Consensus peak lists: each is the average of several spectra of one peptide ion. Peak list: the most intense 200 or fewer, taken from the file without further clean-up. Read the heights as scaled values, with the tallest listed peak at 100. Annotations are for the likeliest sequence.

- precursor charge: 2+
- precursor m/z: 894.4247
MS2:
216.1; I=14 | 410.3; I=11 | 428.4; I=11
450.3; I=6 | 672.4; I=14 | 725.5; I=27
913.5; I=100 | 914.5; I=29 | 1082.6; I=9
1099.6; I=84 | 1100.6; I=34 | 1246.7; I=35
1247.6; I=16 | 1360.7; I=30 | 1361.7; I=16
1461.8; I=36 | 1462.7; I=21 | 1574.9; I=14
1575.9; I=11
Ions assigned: y6 725.5, y8 +GM 913.5, y9 +W 1099.6, y10 +F 1246.7, y11 +N 1360.7, y12 +T 1461.8, y13 +L 1574.9, b4 428.4, y9-NH3 1082.6, b4-H2O 410.3, b6-NH3 672.4, y9 isotope 1100.6, y10 isotope 1247.6, y11 isotope 1361.7, y12 isotope 1462.7, y13 isotope 1575.9
Suggested sequence: NVLTNFWGMNFTTDK
Assignment confidence: high
Also possible: none
Modifications: none
Formula: C81H118N20O24S
Matched intensity: 90%

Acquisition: The sample was taken from Zea mays. Fragmentation type: HCD. The fragment scans are low resolution (about ±0.5 m/z).